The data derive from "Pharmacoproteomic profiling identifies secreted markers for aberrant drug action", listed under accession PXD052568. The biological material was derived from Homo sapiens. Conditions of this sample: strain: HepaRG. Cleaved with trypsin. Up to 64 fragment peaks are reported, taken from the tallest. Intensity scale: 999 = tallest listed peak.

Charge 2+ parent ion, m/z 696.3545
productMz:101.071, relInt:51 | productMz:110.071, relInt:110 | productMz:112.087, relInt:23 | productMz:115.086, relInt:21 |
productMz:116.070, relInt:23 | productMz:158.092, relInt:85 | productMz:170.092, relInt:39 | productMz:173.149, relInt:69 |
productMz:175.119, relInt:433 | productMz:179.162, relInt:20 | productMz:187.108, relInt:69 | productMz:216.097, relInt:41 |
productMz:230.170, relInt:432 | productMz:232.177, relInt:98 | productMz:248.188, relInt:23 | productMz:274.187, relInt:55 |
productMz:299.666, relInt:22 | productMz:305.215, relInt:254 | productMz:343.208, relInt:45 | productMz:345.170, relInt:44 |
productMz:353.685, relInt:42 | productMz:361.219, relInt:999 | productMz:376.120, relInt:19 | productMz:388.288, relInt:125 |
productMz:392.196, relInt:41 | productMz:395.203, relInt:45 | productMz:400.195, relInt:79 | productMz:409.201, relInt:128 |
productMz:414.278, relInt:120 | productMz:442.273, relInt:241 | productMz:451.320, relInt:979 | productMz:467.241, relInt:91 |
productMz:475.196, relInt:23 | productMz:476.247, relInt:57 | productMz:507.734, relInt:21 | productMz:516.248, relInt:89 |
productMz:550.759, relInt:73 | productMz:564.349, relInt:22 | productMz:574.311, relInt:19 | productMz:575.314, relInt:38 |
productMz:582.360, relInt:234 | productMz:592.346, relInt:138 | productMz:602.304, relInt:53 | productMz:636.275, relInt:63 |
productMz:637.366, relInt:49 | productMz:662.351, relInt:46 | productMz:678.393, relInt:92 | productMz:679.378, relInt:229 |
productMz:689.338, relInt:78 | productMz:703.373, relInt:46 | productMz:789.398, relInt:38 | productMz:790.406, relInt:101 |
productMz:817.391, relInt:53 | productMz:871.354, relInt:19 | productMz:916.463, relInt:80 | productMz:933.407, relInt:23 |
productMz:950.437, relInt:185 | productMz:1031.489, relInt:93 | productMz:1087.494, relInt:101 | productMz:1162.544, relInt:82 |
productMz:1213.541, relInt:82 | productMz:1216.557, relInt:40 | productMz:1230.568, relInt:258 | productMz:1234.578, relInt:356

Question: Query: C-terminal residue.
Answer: That is arginine (R).

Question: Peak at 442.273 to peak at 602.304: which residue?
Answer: The gap comes to 160.031. The residue that fits is cysteine (C) with carbamidomethylation, residue mass 160.031.

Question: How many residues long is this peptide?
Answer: Peptide length = 9 residues.

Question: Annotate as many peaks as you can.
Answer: immonium Q at 101.071 | immonium H at 110.071 | immonium R-NH3 at 112.087 | y1-NH3 at 158.092 | y1 at 175.119 | internal SV at 187.108 | internal SQ at 216.097 | y2 at 274.187 | tag ion at 305.215 | y3-H2O at 343.208 | y3 at 361.219 | b4-H2O²⁺ at 400.195 | b4²⁺ at 409.201 | a1 at 414.278 | b1 at 442.273 | internal C(+57.02)SQV at 475.196 | y4 at 476.247 | b6-NH3²⁺ at 507.734 | b6²⁺ at 516.248 | b7-H2O²⁺ at 550.759 | a2 at 574.311 | y5 at 575.314 | b2 at 602.304 | b3 at 689.338 | y6 at 703.373 | a4 at 789.398 | y7 at 790.406 | b4 at 817.391 | b5 at 916.463 | y8-NH3 at 933.407 | y8 at 950.437 | b6 at 1031.489

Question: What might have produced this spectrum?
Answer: (+304.21)-HC(+57.02)SQVDSVR (confidence 0.99)

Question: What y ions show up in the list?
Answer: y1, y2, y3, y4, y5, y6, y7 and y8.

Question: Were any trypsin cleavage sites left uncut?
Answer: Zero missed sites.

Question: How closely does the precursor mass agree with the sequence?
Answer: The theoretical value, m/z 696.3547, yields a relative error of -0.2 ppm.